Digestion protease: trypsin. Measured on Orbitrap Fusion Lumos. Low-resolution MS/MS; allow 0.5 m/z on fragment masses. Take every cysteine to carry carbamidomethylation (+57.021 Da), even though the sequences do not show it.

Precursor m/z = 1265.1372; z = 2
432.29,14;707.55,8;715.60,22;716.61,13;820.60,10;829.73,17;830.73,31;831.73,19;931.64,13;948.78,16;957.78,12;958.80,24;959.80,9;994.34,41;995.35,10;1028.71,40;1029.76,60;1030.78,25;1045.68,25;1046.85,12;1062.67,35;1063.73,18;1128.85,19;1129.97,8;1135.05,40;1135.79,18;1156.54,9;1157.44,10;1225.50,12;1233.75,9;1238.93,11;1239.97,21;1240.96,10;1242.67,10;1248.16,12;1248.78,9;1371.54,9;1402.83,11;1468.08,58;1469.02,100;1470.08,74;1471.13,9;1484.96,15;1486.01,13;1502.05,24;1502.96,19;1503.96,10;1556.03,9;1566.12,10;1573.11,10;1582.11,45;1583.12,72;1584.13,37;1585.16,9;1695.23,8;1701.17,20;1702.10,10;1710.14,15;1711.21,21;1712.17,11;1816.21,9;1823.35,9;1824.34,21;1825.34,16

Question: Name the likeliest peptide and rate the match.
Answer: AFNM[Oxidation]NLLQNPDQVAQNGLLAWR
How sure: confident, 99%

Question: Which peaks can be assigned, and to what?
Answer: 432.29 (y3 +AWR); 715.60 (y6 +GLL); 829.73 (y7 +N); 957.78 (y8 +Q); 1028.71 (y9 +A); 1468.08 (y13); 1582.11 (y14 +N); 1710.14 (y15 +Q); 1823.35 (y16 +L); 1156.54 (y20^2); 707.55 (b6); 820.60 (b7 +L); 948.78 (b8 +Q); 1062.67 (b9 +N); 1402.83 (b12 +PDQ); 1502.05 (b13 +V); 1573.11 (b14 +A); 1701.17 (b15 +Q); 1238.93 (y11-NH3); 931.64 (b8-NH3); 1045.68 (b9-NH3); 1484.96 (b13-NH3); 1556.03 (b14-NH3); 716.61 (y6 13C); 1046.85 (b9-NH3 13C); 1063.73 (b9 13C); 1486.01 (b13-NH3 13C); 1502.96 (b13 13C); 1702.10 (b15 13C)

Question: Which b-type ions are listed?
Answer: b6, b7, b8, b9, b12, b13, b14 and b15.

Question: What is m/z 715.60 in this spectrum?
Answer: The ion y6 accounts for m/z 715.60: the last 6 residues (GLLAWR), charge 1+.

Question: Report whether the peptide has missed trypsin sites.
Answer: No site was missed.

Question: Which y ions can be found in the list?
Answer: y3, y6, y7, y8, y9, y13, y14, y15, y16 and y20.